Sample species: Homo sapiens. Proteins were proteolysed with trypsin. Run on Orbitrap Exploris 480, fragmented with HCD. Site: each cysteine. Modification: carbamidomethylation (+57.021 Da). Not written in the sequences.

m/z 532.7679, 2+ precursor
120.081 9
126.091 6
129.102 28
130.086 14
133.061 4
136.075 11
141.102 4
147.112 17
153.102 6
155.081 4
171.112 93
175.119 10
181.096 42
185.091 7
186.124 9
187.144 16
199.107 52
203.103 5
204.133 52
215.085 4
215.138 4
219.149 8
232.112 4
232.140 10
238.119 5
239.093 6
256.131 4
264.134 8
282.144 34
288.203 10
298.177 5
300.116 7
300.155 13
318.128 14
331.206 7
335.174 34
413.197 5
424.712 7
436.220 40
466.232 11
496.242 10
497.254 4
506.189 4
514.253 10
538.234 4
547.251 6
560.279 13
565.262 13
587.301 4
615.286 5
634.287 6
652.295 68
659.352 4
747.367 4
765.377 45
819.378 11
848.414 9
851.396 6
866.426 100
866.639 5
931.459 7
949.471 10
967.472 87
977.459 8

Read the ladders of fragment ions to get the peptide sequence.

At charge 2+, a precursor m/z of 532.7679 gives a neutral mass of 1063.521 Da.

Reading from the C-terminal end, the y series starts at water plus a proton (19.018):
y1 147.112: +128.094 = K
y2 204.133: +57.021 = G
y3 335.174: +131.041 = M
y4 436.220: +101.046 = T
y5 565.262: +129.042 = E
y6 652.295: +87.033 = S
y7 765.377: +113.082 = L/I
y8 866.426: +101.049 = T
y9 967.472: +101.046 = T
Delta (MH+ - last y): 97.06 = P

b series, read from the N-terminus, beginning at a proton (1.007):
b2 199.107: +198.100 = possibly P + T (order not shown)
b3 300.155: +101.048 = T

Matched peptide: PTTLSETMGK. Calculated mass: 1063.522 Da. Caveat: nothing in these steps tells L from I.

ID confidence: confident, 99%
What each peak is: y1-H2O (129.102), y1-NH3 (130.086), y1 (147.112), a2 (171.112), b2-H2O (181.096), int(TT-H2O) (185.091), y2-H2O (186.124), int(TL-CO) (187.144), b2 (199.107), int(TT) (203.103), y2 (204.133), int(TL) (215.138), b3-H2O (282.144), int(SET-H2O) (300.116), b3 (300.155), int(SET) (318.128), y3 (335.174), y8-H2O^2+ (424.712), y4 (436.220), y5-H2O (547.251), y5 (565.262), y6-H2O (634.287), y6 (652.295), y7-H2O (747.367), y7 (765.377), y8-H2O (848.414), y8 (866.426), y9 (967.472)